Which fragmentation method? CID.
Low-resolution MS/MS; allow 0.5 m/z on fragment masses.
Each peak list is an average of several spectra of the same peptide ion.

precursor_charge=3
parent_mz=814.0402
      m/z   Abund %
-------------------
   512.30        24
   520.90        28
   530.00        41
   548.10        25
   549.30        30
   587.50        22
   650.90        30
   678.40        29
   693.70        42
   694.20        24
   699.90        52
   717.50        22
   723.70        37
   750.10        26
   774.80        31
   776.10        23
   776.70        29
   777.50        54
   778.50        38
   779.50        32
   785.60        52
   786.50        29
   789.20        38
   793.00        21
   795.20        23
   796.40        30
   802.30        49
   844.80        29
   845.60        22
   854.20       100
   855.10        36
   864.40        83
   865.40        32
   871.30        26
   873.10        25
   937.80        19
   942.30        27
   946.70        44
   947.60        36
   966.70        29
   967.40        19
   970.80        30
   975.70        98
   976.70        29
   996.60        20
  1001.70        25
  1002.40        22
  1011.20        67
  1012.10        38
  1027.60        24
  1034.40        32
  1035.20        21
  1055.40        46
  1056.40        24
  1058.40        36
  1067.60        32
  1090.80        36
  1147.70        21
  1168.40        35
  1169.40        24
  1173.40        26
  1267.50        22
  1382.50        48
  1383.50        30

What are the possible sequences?
C[+39.9949]EAFGWHAIIVDGHSVEELC[+57.0215]K
Chance of being right: 99%
Close rivals: none close

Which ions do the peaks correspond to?
y4 = 549.30, y5 = 678.40, y6 = 777.50, y7 = 864.40, y9 = 1058.40, y10 = 1173.40, y10(2+) = 587.50, y12(2+) = 693.70, y13(2+) = 750.10, y14(2+) = 785.60, y15(2+) = 854.20, y17(2+) = 975.70, y17(3+) = 650.90, y18(3+) = 699.90, y19(3+) = 723.70, b5 = 548.10, b7 = 871.30, b8 = 942.30, b9 = 1055.40, b10 = 1168.40, b11 = 1267.50, b12 = 1382.50, b14(2+) = 789.20, b18(2+) = 1011.20, b19(2+) = 1067.60, b20(2+) = 1147.70, b16-H2O(2+) = 873.10, b17(2+) or y16(2+) = 946.70, y7 isotope = 865.40, b9 isotope = 1056.40, b10 isotope = 1169.40, b12 isotope = 1383.50

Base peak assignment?
The signal at m/z 854.20 corresponds to y15(2+), namely the last 15 residues (HAIIVDGHSVEELCK), charge 2+.

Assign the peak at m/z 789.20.
At m/z 789.20 the ion is b14(2+), which denotes the first 14 residues (CEAFGWHAIIVDGH), charge 2+.